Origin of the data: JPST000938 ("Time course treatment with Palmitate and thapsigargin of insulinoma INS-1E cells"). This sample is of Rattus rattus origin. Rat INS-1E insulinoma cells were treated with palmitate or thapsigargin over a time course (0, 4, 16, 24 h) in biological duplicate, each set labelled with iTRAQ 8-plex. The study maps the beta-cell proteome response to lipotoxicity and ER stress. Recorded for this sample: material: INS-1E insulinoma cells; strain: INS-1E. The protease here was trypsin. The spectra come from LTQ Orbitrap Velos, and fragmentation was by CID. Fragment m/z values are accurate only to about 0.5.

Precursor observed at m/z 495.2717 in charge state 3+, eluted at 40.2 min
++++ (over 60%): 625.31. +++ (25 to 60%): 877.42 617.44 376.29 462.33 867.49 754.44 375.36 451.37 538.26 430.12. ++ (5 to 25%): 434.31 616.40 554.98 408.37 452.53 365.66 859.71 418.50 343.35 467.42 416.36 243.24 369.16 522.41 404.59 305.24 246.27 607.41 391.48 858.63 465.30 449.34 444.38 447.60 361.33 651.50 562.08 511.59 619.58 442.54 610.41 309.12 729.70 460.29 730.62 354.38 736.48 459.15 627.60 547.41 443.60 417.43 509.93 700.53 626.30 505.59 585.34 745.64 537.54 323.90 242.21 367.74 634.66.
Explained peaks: 246.27 (y2); 375.36 (y3); 462.33 (y4); 625.31 (y5); 754.44 (y6); 867.49 (y7); 434.31 (y7^2+); 554.98 (y9^2+); 376.29 (b1); 617.44 (b3); 736.48 (y6-18); 626.30 (y5 M+1)
Top hit: (itraq8)-AIQLEYSEAR (0.99)
Mods: an iTRAQ 8-plex tag on the N-terminus; Observed mass: 1482.793 Da